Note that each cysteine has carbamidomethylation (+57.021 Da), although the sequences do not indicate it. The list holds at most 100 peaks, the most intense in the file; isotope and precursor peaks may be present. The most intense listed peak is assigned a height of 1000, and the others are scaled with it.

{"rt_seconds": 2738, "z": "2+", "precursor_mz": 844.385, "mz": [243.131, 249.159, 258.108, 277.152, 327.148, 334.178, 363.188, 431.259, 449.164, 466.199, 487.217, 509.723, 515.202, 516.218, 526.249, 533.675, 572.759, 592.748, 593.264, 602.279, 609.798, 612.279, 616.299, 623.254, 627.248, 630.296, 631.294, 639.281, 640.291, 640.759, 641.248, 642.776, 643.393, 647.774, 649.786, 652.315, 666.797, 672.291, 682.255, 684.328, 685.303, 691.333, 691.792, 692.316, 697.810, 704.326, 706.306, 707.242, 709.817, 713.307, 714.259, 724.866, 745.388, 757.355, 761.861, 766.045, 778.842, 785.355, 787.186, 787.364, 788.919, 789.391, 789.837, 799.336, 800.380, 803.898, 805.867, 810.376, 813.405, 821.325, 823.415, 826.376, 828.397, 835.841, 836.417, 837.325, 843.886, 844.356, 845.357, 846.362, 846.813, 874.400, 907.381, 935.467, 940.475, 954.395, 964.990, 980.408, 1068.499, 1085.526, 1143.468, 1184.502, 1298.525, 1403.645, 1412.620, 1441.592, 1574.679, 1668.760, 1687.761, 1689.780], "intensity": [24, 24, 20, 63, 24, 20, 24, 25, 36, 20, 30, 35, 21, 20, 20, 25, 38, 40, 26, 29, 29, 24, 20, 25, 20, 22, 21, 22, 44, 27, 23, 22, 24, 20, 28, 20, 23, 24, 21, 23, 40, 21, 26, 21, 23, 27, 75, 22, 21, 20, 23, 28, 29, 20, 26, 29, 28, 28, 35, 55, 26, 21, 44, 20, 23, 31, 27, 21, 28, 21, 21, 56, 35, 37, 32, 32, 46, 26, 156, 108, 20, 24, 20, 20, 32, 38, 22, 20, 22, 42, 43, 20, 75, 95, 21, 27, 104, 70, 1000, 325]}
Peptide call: LYIDDGHSFNYDTK (confidence 99%)
Explained intensity: 38% | Precursor neutral mass: 1686.755 Da
Peak identities:
mz,ion
249.159,a2
277.152,b2
363.188,y3
526.249,y4
572.759,b10-H2O^2
602.279,b5-H2O
623.254,y5-NH3
640.291,y5
640.759,y11-H2O^2
641.248,y11-NH3^2
697.810,y12-NH3^2
706.306,y12^2
778.842,y13-H2O^2
787.364,y6
874.400,y7
1298.525,y11
1574.679,y13
1687.761,parent

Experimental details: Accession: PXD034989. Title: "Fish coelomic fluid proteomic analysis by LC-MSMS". The digest was prepared with trypsin. Tandem mass spectra were obtained on timsTOF Pro.